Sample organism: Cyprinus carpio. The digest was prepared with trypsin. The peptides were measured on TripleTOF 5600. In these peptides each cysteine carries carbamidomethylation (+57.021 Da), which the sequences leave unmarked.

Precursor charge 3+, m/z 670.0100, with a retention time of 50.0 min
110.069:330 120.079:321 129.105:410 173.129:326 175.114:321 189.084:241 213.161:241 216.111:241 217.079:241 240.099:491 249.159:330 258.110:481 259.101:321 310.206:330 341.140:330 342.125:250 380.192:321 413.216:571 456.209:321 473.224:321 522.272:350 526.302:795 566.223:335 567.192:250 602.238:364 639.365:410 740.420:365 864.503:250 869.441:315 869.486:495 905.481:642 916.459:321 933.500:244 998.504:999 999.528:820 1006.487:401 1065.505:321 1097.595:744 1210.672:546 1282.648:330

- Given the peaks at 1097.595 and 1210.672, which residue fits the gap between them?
  A residue mass of 113.084, that of leucine or isoleucine (L/I), matches the observed gap of 113.077.

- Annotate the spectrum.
  413.216 -> y3; 526.302 -> y4; 740.420 -> y6; 869.486 -> y7; 998.504 -> y8; 1097.595 -> y9; 1210.672 -> y10; 258.110 -> b2; 602.238 -> b5; 129.105 -> y1-H2O; 240.099 -> b2-H2O; 341.140 -> b3-H2O; 342.125 -> b3-NH3; 213.161 -> internal VL; 380.192 -> internal IHE; 473.224 -> internal EETI; 110.069 -> Imm-H

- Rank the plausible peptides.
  {"EQTDQPVLVEETIIHEK": "99%"}

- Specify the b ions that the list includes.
  b2 and b5.